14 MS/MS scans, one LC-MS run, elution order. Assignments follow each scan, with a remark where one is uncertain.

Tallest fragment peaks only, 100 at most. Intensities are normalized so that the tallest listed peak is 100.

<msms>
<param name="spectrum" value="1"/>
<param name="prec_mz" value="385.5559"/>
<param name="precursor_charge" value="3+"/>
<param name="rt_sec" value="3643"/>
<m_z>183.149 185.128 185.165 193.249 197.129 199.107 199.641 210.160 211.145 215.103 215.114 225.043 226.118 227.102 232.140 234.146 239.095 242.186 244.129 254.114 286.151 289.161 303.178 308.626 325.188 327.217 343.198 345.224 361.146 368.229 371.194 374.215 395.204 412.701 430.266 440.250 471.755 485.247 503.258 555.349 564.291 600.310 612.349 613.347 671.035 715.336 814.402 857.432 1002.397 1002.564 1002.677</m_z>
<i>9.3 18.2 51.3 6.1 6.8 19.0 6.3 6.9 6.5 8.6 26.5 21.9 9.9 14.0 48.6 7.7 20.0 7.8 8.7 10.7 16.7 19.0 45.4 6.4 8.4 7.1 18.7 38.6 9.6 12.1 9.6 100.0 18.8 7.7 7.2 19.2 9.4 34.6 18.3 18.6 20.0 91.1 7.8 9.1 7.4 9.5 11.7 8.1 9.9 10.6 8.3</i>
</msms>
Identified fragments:
y(2) 232.140
y(3) 303.178
y(4) 374.215
y(5) 503.258
y(6) 600.310
y(7) 715.336
y(8) 814.402
y(9)²⁺ 471.755
b(5) 555.349
y(2)-NH3 215.114
y(3)-NH3 286.151
y(5)-H2O 485.247
a(2) 185.165
internal-PE-CO 199.107
internal-VD 215.103
internal-PE 227.102
internal-IK 242.186
internal-KVD 343.198
internal-KVDP 440.250
Candidate: VIKVDPEAAGR
Confidence in the match: 99%
Taxon: Chlorobaculum tepidum

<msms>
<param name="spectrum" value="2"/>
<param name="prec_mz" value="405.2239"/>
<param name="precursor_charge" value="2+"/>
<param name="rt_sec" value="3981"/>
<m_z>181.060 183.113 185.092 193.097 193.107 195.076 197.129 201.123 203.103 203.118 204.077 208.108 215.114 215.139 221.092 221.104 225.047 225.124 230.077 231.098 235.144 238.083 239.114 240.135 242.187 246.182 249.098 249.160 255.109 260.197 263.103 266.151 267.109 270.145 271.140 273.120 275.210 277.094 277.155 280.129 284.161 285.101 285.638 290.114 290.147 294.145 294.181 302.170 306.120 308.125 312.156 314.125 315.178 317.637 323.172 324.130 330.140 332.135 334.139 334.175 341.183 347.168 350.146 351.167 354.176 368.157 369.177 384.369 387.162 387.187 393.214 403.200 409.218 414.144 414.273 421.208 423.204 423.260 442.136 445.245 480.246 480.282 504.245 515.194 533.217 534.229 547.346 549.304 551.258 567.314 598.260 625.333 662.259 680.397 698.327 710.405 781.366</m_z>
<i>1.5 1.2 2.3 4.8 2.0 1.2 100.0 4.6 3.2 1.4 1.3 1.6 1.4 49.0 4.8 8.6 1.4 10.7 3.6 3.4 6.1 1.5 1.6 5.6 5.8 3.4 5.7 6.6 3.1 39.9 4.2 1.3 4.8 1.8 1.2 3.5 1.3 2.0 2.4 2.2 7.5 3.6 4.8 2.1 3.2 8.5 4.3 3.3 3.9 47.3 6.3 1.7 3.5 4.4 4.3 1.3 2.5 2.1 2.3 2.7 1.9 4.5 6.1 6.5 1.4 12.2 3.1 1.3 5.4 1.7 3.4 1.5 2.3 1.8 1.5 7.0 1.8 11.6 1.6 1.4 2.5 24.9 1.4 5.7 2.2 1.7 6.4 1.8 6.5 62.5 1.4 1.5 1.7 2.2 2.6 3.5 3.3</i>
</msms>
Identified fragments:
y(2) 260.197
y(3) 423.260
y(4) 480.282
y(5) 567.314
y(5)²⁺ 284.161
y(6) 680.397
b(4) 387.187
y(2)-H2O 242.187
y(5)-H2O 549.304
b(2)-H2O 225.124
b(3)-H2O 312.156
b(4)-H2O 369.177
a(2) 215.139
a(3) 302.170
internal-SGY-H2O 290.114
internal-SGY 308.125
internal-GYL 334.175
internal-ISGY 421.208
Candidate: EISGYLK
Confidence in the match: 99%
Taxon: Chlorobaculum tepidum
Probable second peptide in the scan: TEHM(ox)FFGGDR, 3+, precursor 404.84. Ions: b(2) 231.098, y(2) 290.147, y(3) 347.168, b(3) 368.157, b(4) 515.194, y(5) 551.258, b(5) 662.259, y(6) 698.327

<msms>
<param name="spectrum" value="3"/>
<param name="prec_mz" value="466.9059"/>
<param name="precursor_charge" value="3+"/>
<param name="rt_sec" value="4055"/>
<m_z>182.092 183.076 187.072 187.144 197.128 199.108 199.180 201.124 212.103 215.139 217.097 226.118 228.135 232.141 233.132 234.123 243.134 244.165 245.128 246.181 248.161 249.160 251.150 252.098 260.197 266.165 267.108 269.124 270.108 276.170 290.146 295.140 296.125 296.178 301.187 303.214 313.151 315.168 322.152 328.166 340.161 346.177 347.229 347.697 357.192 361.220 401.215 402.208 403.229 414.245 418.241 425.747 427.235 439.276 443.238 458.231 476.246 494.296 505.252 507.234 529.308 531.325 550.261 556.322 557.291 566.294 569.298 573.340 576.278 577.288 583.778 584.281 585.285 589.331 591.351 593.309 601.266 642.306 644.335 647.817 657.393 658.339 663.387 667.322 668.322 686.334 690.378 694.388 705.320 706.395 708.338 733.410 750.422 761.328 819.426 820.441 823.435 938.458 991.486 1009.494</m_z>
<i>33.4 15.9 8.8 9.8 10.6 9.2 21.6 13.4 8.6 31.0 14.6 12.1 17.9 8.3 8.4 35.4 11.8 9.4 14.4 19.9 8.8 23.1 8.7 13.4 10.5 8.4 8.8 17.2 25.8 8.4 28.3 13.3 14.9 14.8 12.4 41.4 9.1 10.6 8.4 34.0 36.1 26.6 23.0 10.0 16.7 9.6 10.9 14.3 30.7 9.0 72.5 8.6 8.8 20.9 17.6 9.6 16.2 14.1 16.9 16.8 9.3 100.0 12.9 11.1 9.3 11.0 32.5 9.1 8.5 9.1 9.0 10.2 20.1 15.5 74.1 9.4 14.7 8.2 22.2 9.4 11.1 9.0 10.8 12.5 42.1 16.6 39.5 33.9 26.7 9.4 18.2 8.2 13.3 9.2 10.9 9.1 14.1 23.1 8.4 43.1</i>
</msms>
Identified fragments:
y(2) 303.214
y(3) 418.241
y(4) 531.325
y(4)²⁺ 266.165
y(5) 694.388
y(5)²⁺ 347.697
y(6) 823.435
y(7) 938.458
y(8) 1009.494
y(8)²⁺ 505.252
y(9)²⁺ 569.298
b(5) 576.278
b(6) 705.320
y(3)-NH3 401.215
y(8)-H2O 991.486
b(4)-H2O 443.238
a(2) 234.123
internal-KAD 315.168
Candidate: NFKADEYIDRK
Confidence in the match: 99%
Taxon: Chlorobaculum tepidum

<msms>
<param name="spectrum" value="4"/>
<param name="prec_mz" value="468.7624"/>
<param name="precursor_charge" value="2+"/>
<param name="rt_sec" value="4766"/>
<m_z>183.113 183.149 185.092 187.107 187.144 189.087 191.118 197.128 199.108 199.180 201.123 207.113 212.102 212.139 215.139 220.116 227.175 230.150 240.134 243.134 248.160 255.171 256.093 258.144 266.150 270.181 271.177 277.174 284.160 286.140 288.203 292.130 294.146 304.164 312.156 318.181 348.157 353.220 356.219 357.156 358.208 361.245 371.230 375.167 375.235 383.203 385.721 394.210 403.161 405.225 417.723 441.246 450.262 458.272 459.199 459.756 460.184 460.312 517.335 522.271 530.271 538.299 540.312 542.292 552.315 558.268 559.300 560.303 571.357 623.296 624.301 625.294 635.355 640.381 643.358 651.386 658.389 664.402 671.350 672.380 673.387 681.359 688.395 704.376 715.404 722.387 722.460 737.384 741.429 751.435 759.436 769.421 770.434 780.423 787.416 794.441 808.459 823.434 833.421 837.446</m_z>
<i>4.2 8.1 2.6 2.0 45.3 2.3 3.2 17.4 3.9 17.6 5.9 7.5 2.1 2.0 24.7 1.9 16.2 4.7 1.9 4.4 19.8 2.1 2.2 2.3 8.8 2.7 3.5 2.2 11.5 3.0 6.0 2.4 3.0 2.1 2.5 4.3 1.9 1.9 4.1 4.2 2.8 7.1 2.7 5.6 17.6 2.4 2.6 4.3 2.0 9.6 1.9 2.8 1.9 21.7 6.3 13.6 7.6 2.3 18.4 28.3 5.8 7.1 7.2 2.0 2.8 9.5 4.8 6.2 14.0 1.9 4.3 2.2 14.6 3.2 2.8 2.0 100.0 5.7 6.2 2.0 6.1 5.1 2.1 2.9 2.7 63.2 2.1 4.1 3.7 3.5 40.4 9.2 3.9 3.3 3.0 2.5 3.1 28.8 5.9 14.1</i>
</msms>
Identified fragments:
y(2) 288.203
y(3) 375.235
y(4) 522.271
y(5) 635.355
y(5)²⁺ 318.181
y(6) 722.387
y(7) 823.434
b(2) 215.139
y(2)-NH3 271.177
y(3)-NH3 358.208
y(4)-CH4SO 458.272
y(5)-CH4SO 571.357
y(6)-CH4SO 658.389
y(6)-H2O 704.376
y(7)-CH4SO 759.436
b(2)-H2O 197.128
b(3)-H2O 284.160
a(2) 187.144
precursor-H2O²⁺ 459.756
internal-SLM(ox) 348.157
Candidate: LTSLM(ox)SLR
Confidence in the match: 99%
Taxon: Chlorobaculum tepidum
Probable second peptide in the scan: QGSFGVLTK, 2+, precursor 468.76. Ions: y(2) 248.160, y(3) 361.245, y(4) 460.312, y(5) 517.335, y(6) 664.402, y(7) 751.435, y(8) 808.459

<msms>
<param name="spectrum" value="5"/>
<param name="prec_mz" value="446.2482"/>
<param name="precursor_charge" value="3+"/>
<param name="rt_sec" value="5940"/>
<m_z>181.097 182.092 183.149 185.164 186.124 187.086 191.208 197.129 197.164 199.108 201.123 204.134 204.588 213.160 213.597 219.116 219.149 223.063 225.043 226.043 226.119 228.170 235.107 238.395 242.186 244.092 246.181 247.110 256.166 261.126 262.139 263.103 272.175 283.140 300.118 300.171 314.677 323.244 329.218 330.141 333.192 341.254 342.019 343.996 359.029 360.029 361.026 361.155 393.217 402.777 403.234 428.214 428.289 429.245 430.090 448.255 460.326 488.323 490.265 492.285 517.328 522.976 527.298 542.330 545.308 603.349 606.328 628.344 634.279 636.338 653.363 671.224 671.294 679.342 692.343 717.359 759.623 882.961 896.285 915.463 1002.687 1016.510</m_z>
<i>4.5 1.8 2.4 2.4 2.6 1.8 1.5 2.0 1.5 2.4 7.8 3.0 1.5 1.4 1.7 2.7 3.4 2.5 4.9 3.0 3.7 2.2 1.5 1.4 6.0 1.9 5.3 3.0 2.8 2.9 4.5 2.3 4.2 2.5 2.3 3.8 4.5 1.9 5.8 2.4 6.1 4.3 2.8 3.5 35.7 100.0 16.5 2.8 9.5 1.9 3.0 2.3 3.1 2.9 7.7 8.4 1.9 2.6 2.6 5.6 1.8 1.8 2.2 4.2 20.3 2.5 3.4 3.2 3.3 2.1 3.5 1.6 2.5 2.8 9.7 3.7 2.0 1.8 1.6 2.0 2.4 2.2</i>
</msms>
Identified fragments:
y(2) 246.181
y(3) 393.217
y(4) 492.285
y(5) 606.328
b(2) 242.186
b(3) 341.254
b(4) 488.323
b(5) 603.349
y(2)-H2O 228.170
y(3)-CH4SO 329.218
y(4)-CH4SO 428.289
y(5)-CH4SO 542.330
y(6)-NH3 717.359
b(3)-H2O 323.244
a(4) 460.326
Candidate: LKVFDQNVM(ox)VK
Confidence in the match: 90%
Taxon: Chlorobaculum tepidum

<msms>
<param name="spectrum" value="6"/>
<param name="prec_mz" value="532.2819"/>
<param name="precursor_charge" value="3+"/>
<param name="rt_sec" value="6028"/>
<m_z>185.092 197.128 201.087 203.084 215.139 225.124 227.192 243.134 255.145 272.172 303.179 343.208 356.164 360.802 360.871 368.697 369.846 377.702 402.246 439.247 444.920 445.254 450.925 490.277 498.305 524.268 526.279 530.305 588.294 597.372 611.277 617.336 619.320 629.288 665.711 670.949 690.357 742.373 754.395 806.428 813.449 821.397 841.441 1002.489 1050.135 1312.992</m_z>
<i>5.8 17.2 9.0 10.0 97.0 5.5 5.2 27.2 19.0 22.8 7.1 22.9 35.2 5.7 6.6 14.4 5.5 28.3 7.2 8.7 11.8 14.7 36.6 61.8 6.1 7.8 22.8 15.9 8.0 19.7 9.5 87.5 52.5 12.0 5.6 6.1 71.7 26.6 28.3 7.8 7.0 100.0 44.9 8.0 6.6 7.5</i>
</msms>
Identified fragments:
y(2) 303.179
y(3) 402.246
y(4) 530.305
y(5) 617.336
y(6) 754.395
y(6)²⁺ 377.702
y(11)³⁺ 450.925
b(5) 629.288
b(6) 742.373
b(7) 841.441
y(6)-H2O²⁺ 368.697
b(5)-H2O 611.277
b(9)-H2O²⁺ 524.268
b(10)-H2O²⁺ 588.294
a(7) 813.449
precursor-H2O³⁺ 526.279
internal-LRDL 498.305
Candidate: EDLRDLVHSQVQR
Confidence in the match: 99%
Taxon: Chlorobaculum tepidum
Probable second peptide in the scan: EIMAEFAPR, 2+, precursor 532.27. Ions: b(2) 243.134, y(2) 272.172, y(3) 343.208, y(4) 490.277, y(5) 619.320, y(6) 690.357, y(7) 821.397

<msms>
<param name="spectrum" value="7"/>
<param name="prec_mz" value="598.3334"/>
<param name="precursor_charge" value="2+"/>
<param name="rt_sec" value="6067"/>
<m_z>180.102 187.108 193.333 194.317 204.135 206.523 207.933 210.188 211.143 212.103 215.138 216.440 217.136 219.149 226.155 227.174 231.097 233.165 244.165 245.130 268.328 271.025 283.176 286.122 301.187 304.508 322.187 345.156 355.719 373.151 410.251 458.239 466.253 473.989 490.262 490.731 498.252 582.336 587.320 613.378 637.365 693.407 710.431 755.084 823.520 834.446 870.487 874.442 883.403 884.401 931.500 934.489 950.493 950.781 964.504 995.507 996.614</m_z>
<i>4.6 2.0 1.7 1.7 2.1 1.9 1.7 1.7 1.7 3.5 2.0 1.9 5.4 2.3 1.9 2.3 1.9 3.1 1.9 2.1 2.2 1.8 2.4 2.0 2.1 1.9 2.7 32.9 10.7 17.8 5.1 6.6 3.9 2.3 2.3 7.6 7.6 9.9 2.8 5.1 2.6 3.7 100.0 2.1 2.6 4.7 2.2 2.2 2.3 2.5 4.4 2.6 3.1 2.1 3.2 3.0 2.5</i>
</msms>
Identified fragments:
y(2) 204.135
y(3) 301.187
y(6) 613.378
y(7) 710.431
y(7)²⁺ 355.719
y(8) 823.520
b(4) 373.151
y(2)-NH3 187.108
y(3)-H2O 283.176
y(7)-NH3 693.407
a(4) 345.156
internal-IP 211.143
internal-PGVR 410.251
Candidate: (pyro)-QGGFIPGVRPGK
Confidence in the match: 90%
Taxon: Chlorobaculum tepidum

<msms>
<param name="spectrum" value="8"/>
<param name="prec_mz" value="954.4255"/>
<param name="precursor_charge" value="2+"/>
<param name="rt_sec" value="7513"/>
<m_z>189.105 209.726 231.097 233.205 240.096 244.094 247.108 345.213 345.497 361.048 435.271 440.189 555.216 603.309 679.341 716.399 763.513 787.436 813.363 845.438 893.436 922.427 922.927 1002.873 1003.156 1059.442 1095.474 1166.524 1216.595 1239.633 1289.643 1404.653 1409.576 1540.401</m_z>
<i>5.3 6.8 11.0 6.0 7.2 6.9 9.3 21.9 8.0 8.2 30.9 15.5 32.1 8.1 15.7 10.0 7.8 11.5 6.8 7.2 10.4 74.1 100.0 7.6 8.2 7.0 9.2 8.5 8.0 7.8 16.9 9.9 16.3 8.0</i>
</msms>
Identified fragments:
y(3) 435.271
y(5) 679.341
y(7) 893.436
b(4) 440.189
b(5) 555.216
y(11)-CH4SO 1289.643
b(13)-CH4SO 1409.576
precursor-CH4SO²⁺ 922.427
precursor-CH4SO²⁺ M+1 922.927
Candidate: (pyro)-QRGDDEAM(ox)IVDEDFLR
Confidence in the match: 90%
Taxon: Chlorobaculum tepidum

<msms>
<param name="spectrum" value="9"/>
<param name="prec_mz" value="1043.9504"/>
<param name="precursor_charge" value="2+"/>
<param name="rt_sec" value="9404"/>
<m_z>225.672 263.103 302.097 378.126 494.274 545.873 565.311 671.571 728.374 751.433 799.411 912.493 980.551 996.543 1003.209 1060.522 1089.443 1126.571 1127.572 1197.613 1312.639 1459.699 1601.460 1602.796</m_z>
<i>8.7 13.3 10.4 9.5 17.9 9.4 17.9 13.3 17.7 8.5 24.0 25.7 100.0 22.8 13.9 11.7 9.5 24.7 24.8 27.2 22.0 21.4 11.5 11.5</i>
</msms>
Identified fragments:
y(4) 494.274
y(5) 565.311
y(6) 728.374
y(7) 799.411
y(8) 912.493
b(2) 263.103
b(3) 378.126
y(10)-CH4SO 1126.571
y(11)-CH4SO 1197.613
y(12)-CH4SO 1312.639
y(13)-CH4SO 1459.699
internal-DGE 302.097
y(10)-CH4SO M+1 1127.572
Candidate: FDDGEFDAM(ox)MLAYAGVYR
Confidence in the match: 55%
Could also be: FDDGEFDAMM(ox)LAYAGVYR [30%]
Too few site-determining ions to place the modification firmly.
Taxon: Chlorobaculum tepidum

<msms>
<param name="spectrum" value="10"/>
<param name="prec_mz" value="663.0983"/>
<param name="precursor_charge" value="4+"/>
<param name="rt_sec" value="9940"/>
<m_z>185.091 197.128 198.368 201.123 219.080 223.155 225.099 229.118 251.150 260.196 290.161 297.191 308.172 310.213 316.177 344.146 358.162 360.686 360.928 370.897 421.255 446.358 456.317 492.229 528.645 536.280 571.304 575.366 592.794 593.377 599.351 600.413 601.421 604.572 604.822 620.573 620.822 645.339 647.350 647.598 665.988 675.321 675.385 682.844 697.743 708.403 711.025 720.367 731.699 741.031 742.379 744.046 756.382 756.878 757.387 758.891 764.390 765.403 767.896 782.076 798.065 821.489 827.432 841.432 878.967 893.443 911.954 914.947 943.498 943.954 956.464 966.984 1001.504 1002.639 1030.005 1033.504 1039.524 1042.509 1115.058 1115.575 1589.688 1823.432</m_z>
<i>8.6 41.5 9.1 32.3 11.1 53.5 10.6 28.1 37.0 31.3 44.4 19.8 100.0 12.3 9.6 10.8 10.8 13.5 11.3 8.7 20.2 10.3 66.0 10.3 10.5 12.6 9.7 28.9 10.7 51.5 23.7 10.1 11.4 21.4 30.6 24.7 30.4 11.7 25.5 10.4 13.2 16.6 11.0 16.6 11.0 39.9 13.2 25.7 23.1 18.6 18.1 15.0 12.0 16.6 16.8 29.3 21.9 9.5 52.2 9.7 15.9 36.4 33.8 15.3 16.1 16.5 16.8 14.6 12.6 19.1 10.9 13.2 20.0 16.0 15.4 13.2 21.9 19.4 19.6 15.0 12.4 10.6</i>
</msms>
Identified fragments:
y(2) 260.196
y(4) 456.317
y(5) 593.377
y(5)²⁺ 297.191
y(6) 708.403
y(7) 821.489
y(9) 1115.575
y(15)²⁺ 878.967
y(16)²⁺ 943.498
y(19)²⁺ 1115.058
y(21)⁴⁺ 620.573
y(22)⁴⁺ 645.339
b(3) 308.172
b(4) 421.255
b(5) 536.280
b(7) 764.390
b(8) 893.443
b(14)²⁺ 767.896
b(15)²⁺ 841.432
b(16)²⁺ 914.947
b(3)-H2O 290.161
b(6)-H2O²⁺ 316.177
b(14)-H2O²⁺ 758.891
internal-PVI 310.213
internal-DLD 344.146
internal-LDE 358.162
y(21)⁴⁺ M+1 620.822
Candidate: AVHIDLDEVDRLTGFM(ox)IDHPVIK
Confidence in the match: 99%
Taxon: Chlorobaculum tepidum

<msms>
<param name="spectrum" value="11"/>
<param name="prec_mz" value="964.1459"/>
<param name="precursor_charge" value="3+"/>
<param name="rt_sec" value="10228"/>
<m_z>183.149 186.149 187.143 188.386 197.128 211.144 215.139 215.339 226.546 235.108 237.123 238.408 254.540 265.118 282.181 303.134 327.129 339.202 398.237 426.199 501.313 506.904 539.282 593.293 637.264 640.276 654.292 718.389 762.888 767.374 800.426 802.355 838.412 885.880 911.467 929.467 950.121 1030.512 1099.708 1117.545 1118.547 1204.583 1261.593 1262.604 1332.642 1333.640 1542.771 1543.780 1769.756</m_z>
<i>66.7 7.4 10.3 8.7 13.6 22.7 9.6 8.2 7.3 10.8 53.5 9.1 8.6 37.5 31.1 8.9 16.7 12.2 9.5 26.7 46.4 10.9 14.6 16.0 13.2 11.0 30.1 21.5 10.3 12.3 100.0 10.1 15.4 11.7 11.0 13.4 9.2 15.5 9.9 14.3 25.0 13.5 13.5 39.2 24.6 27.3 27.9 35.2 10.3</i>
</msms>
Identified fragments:
y(4) 501.313
y(7) 800.426
y(8) 929.467
y(9) 1030.512
y(10) 1117.545
y(11) 1204.583
y(12) 1261.593
y(13) 1332.642
y(15) 1542.771
b(2) 265.118
b(5) 640.276
y(8)-H2O 911.467
y(15)-H2O²⁺ 762.888
a(2) 237.123
internal-PIA 282.181
internal-PDN 327.129
internal-PIAG 339.202
internal-NVIA 398.237
internal-PDNV 426.199
internal-PDNVI 539.282
internal-PMPDNV 654.292
y(13) M+1 1333.640
y(15) M+1 1543.780
Candidate: TYFPMPDNVIAVPIAGSSTEPSDVLNR
Confidence in the match: 90%
Taxon: Chlorobaculum tepidum

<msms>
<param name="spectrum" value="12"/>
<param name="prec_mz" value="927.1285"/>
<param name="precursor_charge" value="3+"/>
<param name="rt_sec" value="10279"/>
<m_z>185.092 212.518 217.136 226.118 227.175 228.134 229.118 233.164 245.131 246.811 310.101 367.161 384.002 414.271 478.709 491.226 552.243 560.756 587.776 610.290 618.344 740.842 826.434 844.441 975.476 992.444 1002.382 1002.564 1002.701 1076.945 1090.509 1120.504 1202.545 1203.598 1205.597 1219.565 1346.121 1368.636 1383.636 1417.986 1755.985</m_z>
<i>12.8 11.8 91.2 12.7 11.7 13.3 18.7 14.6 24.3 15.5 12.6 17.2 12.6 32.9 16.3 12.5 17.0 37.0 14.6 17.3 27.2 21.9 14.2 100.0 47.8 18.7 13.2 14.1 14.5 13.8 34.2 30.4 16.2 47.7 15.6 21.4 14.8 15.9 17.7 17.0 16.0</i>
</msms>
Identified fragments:
y(6) 618.344
y(8) 844.441
y(9) 975.476
y(10) 1090.509
y(11) 1203.598
b(2) 245.131
y(8)-H2O 826.434
a(2) 217.136
internal-II 227.175
internal-QV 228.134
internal-ID 229.118
Candidate: MLPFDNKNEFQVIIDMPEGTALEK
Confidence in the match: 90%
Taxon: Chlorobaculum tepidum

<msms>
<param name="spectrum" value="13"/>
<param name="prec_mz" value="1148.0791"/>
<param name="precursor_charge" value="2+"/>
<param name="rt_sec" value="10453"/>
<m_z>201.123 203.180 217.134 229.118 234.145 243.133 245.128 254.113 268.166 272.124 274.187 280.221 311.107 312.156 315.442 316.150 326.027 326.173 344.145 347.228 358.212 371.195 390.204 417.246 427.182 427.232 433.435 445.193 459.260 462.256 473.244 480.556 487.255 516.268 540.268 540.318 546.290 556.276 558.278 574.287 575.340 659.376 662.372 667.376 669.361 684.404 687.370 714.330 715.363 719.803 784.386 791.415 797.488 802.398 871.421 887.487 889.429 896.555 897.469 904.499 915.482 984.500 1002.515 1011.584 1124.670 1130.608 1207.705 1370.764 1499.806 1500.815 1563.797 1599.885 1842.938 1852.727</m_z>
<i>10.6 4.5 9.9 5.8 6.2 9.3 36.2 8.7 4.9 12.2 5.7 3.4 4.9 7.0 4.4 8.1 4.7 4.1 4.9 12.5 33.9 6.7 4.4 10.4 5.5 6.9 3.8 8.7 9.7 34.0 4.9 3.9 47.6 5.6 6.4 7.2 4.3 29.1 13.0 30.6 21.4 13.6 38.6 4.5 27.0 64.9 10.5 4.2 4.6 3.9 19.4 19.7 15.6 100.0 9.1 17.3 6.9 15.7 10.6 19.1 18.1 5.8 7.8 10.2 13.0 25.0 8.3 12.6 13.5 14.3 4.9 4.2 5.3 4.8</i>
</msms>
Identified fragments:
y(3) 417.246
y(6) 684.404
y(7) 797.488
y(8) 896.555
y(9) 1011.584
y(10) 1124.670
y(13) 1563.797
y(6)-NH3 667.376
y(11)-CH4SO 1207.705
y(12)-CH4SO 1370.764
y(13)-CH4SO 1499.806
y(16)-CH4SO 1842.938
b(3)-H2O 272.124
b(4)-H2O 371.195
b(7)-H2O 714.330
y(13)-CH4SO M+1 1500.815
Candidate: STTVEDVEYM(ox)LDVLPGIIER
Confidence in the match: 90%
Taxon: Chlorobaculum tepidum

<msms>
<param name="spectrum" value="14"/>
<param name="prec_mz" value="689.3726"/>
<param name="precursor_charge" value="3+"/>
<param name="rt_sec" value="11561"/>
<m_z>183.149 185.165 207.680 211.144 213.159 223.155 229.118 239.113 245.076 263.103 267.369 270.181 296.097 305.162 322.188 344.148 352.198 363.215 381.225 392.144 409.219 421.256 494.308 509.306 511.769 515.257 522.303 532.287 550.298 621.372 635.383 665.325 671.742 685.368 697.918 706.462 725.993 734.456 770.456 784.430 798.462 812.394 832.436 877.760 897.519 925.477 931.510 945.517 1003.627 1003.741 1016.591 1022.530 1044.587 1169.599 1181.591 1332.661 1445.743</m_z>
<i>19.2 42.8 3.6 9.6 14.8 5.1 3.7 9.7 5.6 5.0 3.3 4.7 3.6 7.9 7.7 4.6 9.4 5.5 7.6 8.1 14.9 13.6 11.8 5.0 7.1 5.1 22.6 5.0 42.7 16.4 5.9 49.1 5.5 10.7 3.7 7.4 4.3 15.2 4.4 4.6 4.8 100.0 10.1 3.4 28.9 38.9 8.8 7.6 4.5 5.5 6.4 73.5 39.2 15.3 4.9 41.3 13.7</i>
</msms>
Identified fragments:
y(2) 322.188
y(3) 421.256
y(4) 550.298
y(5) 665.325
y(6) 812.394
y(7) 925.477
y(8) 1022.530
y(8)²⁺ 511.769
y(9) 1169.599
y(10) 1332.661
y(11) 1445.743
b(2) 213.159
b(3) 270.181
b(6) 621.372
b(7) 734.456
b(8) 897.519
b(9) 1044.587
y(2)-NH3 305.162
y(4)-H2O 532.287
a(2) 185.165
a(7) 706.462
a(9) 1016.591
internal-PL-CO 183.149
internal-PL 211.144
internal-EV 229.118
internal-TH 239.113
internal-DE 245.076
internal-FD 263.103
internal-LTH 352.198
internal-FDE 392.144
internal-GLTH 409.219
Candidate: VLGLTHIYFPLFDEVFR
Confidence in the match: 99%
Taxon: Chlorobaculum tepidum

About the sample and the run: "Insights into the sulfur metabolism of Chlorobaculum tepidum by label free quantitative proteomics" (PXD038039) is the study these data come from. The analysed material came from Chlorobaculum tepidum TLS. The digest was prepared with trypsin. Tandem mass spectra were obtained by HCD.